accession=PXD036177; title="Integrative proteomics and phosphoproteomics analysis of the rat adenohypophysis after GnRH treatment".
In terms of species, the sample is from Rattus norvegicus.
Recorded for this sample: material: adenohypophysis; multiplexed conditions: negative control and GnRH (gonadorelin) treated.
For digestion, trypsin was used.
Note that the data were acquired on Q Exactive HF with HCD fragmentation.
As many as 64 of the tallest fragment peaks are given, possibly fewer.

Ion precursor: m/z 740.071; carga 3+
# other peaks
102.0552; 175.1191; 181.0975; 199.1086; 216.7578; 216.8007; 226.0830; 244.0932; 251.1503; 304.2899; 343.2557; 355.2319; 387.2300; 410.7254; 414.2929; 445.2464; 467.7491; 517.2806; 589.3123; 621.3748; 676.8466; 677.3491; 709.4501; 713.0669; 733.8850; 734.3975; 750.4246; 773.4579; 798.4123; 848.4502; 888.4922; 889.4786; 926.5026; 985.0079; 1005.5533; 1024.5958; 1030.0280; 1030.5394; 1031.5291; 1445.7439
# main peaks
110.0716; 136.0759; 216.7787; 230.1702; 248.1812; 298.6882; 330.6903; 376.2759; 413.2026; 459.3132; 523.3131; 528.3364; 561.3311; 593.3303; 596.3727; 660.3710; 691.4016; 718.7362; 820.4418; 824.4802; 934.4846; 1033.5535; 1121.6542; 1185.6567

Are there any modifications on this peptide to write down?
Yes. What should be reported: a TMT 6/10/11-plex tag on the N-terminus, oxidation on M15 and a TMT 6/10/11-plex tag on K16.

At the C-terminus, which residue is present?
Lysine (K).

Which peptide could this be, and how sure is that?
(+229.16)-LAGGYENVPTVDIHM(+15.99)K(+229.16), 99%

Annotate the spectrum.
102.0552 immonium E; 110.0716 immonium H; 136.0759 immonium Y; 181.0975 PT-H2O internal; 199.1086 PT internal; 226.0830 EN-H2O internal; 230.1702 cleaved tag; 244.0932 EN internal; 251.1503 IH internal; 298.6882 y3-CH4SO²⁺; 330.6903 y3²⁺; 343.2557 b1; 355.2319 y4-CH4SO²⁺; 376.2759 y1; 387.2300 y4²⁺; 413.2026 PTVD internal; 414.2929 b2; 459.3132 y2-CH4SO; 523.3131 y2; 528.3364 b4; 561.3311 y8-CH4SO²⁺; 593.3303 y8²⁺; 596.3727 y3-CH4SO; 660.3710 y3; 691.4016 b5; 718.7362 prec-CH4SO³⁺; 734.3975 prec-NH3³⁺; 773.4579 y4; 820.4418 b6; 824.4802 y5-CH4SO; 848.4502 b14²⁺; 888.4922 y5; 934.4846 b7; 1005.5533 a8; 1024.5958 y7-CH4SO; 1033.5535 b8; 1121.6542 y8-CH4SO; 1185.6567 y8; 1445.7439 b12

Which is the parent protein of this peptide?
Multifunctional procollagen lysine hydroxylase and glycosyltransferase LH3 (Plod3, Q5U367), residues 603 to 618.

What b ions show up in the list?
b1, b2, b4, b5, b6, b7, b8, b12 and b14.